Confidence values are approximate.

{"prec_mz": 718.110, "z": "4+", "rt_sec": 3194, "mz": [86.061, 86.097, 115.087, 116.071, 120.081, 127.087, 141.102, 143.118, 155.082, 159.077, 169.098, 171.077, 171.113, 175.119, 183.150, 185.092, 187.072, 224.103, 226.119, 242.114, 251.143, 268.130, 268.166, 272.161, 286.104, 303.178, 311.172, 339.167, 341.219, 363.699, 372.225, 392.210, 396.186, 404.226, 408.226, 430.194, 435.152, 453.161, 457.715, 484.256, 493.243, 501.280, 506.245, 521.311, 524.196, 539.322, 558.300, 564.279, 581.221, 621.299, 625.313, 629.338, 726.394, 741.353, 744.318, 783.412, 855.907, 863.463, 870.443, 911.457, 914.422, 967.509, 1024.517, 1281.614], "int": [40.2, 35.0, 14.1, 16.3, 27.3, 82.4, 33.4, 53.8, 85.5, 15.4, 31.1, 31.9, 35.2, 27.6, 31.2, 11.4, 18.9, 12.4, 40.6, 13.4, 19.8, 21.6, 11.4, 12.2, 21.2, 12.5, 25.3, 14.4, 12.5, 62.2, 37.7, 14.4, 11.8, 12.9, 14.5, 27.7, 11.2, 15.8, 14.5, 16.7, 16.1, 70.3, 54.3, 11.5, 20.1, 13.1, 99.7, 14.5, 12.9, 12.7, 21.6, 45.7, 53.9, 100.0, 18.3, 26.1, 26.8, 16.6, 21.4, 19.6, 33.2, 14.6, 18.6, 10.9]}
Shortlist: {"GLTGPIGPP[+15.9949]GP[+15.9949]AGAP[+15.9949]GDKGEAGPSGPAGPTGAR": "50%", "GLTGPIGP[+15.9949]P[+15.9949]GPAGAP[+15.9949]GDKGEAGPSGPAGPTGAR": "10%", "something else": "40%"}
The doubt is over which residue is modified.
Precursor neutral mass: 2868.411 Da
Ion assignments, taking the likeliest candidate:
- 86.097: L/I immonium
- 127.087: internal-GP-CO
- 141.102: internal-PA-CO
- 143.118: a2
- 155.082: internal-GP
- 159.077: internal-TG
- 169.098: internal-PA
- 171.077: internal-P[+15.9949]G
- 171.113: b2
- 175.119: y1
- 185.092: internal-P[+15.9949]A
- 187.072: internal-GE
- 226.119: internal-AGP
- 242.114: internal-GP[+15.9949]A
- 251.143: y5++
- 268.130: internal-GPP[+15.9949]
- 268.166: internal-GPI
- 272.161: b3
- 286.104: internal-P[+15.9949]GD
- 303.178: y3
- 311.172: b4-H2O
- 339.167: internal-PSGP
- 363.699: y8++
- 392.210: y9++
- 404.226: y4
- 408.226: b5-H2O
- 430.194: internal-DKGE
- 484.256: y11++
- 501.280: y5
- 521.311: b6-H2O
- 539.322: b6
- 558.300: y6
- 629.338: y7
- 726.394: y8
- 783.412: y9
- 863.463: b10
- 870.443: y10
- 1024.517: y12
- 1281.614: y15

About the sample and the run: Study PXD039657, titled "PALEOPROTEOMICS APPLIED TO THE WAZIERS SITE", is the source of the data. Recorded for this sample: material: ancient bone (Pleistocene); extract: eFASP tryptic digest. The protein sample was treated with trypsin for digestion. MS instrument: Q Exactive Plus.